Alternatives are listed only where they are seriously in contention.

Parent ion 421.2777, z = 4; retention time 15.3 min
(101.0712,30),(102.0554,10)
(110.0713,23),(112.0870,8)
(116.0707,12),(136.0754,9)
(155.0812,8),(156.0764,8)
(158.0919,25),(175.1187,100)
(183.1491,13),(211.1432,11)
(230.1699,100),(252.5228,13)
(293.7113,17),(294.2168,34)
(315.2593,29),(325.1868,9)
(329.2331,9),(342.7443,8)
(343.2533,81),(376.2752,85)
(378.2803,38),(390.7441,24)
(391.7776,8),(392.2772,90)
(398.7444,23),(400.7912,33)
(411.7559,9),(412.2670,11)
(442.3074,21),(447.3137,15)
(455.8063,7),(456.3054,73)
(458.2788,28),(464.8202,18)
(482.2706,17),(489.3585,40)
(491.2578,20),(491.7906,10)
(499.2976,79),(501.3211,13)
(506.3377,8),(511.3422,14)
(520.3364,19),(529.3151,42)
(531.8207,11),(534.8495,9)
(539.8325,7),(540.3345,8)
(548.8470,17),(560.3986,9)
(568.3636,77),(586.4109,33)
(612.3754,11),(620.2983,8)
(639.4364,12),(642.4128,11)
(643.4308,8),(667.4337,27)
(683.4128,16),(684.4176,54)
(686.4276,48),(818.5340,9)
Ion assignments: 101.07: Imm-Q | 230.17: cleaved tag | 293.71: y(3)(2+) | 294.22: b(1)(2+) | 325.19: internal PVQ | 342.74: b(2)(2+) | 376.28: y(1) | 392.28: b(3)(2+) | 456.31: b(4)(2+) | 489.36: y(2) | 520.34: b(5)(2+) | 540.33: b(6)-17(2+) | 548.85: b(6)(2+) | 586.41: y(3) | 643.43: y(4)
Interpretation: [TMT6plex]-K[TMT6plex]PVQQGPLK[TMT6plex]
Probability: 99%
Lower-ranked matches: none found
Modified residues: a TMT 6/10/11-plex tag on the N-terminus, a TMT 6/10/11-plex tag on K1 and a TMT 6/10/11-plex tag on K9 | Calculated mass: 1681.0859 Da | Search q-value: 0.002 | Neutral mass: 1681.082 Da | Order not fixed by the main ion series: none

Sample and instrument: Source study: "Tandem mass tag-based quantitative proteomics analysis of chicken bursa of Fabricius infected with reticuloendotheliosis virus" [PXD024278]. Material from Gallus gallus was analysed. The study examines how reticuloendotheliosis virus infection changes the proteome of the chicken bursa of Fabricius over time. Uninfected control chickens were compared with chickens 7, 14, 21 and 28 days after intraperitoneal infection, three chickens per group, using TMT labelling with all groups pooled in each multiplexed set. Conditions of this sample: strain: specific-pathogen-free chicken; material: bursa of Fabricius; fraction: 5. The peptides come from proteins digested with trypsin. The measurements used Q Exactive Plus as the mass spectrometer and HCD for fragmentation.